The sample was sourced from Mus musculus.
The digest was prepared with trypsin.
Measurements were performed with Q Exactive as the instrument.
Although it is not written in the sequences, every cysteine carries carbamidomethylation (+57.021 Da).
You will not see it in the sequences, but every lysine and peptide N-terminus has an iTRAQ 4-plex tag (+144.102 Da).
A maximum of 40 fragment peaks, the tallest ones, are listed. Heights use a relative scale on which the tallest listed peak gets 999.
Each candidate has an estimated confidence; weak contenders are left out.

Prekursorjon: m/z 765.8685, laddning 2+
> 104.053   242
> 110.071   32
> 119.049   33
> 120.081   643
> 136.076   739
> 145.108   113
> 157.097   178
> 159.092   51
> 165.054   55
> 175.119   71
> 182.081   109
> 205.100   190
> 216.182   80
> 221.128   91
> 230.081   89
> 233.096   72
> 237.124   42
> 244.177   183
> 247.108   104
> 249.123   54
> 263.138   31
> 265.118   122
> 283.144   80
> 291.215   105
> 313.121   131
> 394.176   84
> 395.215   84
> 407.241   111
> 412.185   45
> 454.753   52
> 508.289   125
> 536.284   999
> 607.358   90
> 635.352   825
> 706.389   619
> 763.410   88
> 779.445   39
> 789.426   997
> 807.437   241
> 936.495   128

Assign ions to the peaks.
104.053 [imm(M)]; 120.081 [imm(F)]; 136.076 [imm(Y)]; 145.108 [whole tag]; 182.081 [y1+]; 205.100 [TM-CO internal]; 216.182 [a1+]; 221.128 [TF-CO internal]; 233.096 [TM internal]; 237.124 [YT-CO internal]; 244.177 [b1+]; 247.108 [YT-H2O internal]; 249.123 [TF internal]; 265.118 [YT internal]; 313.121 [y2+]; 394.176 [TFY-H2O internal]; 407.241 [b2+]; 412.185 [TFY internal]; 508.289 [a3+]; 536.284 [b3+]; 607.358 [a4+]; 635.352 [b4+]; 706.389 [b5+]; 779.445 [a6+]; 789.426 [b6-H2O+]; 807.437 [b6+]; 936.495 [b7-H2O+]

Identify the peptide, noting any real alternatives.
VYEVATFYTMY [0.99]

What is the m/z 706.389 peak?
The ion at m/z 706.389 is b5+, corresponding to the first 5 residues (VYEVA), charge 1+.

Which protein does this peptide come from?
NADH dehydrogenase [ubiquinone] flavoprotein 2, mitochondrial (Ndufv2, Q9D6J6), residues 111 to 121.

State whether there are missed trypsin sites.
None were missed.